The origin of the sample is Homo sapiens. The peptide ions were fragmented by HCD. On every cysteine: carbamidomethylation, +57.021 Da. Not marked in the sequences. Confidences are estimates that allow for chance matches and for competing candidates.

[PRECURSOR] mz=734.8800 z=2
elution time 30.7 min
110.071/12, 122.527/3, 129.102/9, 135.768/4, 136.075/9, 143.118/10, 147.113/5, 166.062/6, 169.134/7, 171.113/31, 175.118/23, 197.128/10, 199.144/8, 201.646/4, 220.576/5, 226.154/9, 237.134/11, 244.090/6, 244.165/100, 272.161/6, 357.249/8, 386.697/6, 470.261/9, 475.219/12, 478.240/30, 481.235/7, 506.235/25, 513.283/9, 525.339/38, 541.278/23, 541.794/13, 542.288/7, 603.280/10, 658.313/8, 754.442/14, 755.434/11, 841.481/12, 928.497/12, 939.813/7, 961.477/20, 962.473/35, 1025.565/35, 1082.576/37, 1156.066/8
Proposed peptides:
1. VATDGPSSTQPALPK (prob. 90%)
Mods: none | Formula: C63H105N17O23 | Calculated mass: 1467.7569 Da | Matched intensity: 52% | Observed mass: 1467.745 Da | Order not fixed by the main ion series: V1-A2, T9-Q10, P11-A12
Explained peaks:
110.071/12 (?), 122.527/3 (?), 129.102/9 (y1-H2O), 135.768/4 (?), 136.075/9 (?), 143.118/10 (a2), 147.113/5 (y1), 166.062/6 (?), 169.134/7 (?), 171.113/31 (b2), 175.118/23 (?), 197.128/10 (?), 199.144/8 (?), 201.646/4 (?), 220.576/5 (?), 226.154/9 (y2-H2O), 237.134/11 (?), 244.090/6 (?), 244.165/100 (y2), 272.161/6 (b3), 357.249/8 (y3), 386.697/6 (?), 470.261/9 (?), 475.219/12 (?), 478.240/30 (?), 481.235/7 (?), 506.235/25 (?), 513.283/9 (y10^2), 525.339/38 (y5), 541.278/23 (?), 541.794/13 (y11^2), 542.288/7 (?), 603.280/10 (?), 658.313/8 (?), 754.442/14 (y7), 755.434/11 (?), 841.481/12 (y8), 928.497/12 (y9), 939.813/7 (?), 961.477/20 (?), 962.473/35 (?), 1025.565/35 (y10), 1082.576/37 (y11), 1156.066/8 (?)